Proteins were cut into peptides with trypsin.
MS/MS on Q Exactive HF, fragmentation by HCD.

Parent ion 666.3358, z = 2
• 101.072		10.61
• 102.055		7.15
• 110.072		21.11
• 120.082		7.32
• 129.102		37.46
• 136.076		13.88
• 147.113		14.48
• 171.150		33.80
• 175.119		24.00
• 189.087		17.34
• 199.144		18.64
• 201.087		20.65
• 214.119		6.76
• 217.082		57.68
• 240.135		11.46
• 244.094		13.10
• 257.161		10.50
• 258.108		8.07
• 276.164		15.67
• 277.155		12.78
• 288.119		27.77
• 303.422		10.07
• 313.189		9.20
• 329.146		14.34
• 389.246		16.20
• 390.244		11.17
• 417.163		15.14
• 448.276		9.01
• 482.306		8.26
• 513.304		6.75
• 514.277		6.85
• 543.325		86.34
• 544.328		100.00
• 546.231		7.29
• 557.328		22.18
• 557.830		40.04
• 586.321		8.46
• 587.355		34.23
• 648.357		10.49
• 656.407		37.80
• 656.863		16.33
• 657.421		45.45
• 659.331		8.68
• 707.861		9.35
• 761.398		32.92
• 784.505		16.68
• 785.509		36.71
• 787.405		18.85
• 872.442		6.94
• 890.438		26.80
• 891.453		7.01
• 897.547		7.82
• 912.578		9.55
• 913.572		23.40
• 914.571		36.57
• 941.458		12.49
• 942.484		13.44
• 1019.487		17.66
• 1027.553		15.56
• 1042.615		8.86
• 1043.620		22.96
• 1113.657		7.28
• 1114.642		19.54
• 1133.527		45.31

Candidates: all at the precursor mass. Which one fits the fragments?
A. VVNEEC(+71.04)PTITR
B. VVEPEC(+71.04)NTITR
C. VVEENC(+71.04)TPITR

Answer: A

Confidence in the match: strong, 90%
Annotated peaks:
- imm. E, 102.06
- a(2), 171.15
- y(1), 175.12
- b(2), 199.14
- y(2), 276.16
- b(3), 313.19
- y(3), 389.25
- y(5), 587.36
- y(6), 761.40
- y(7)-H2O, 872.44
- y(7), 890.44
- y(8), 1019.49
- y(9), 1133.53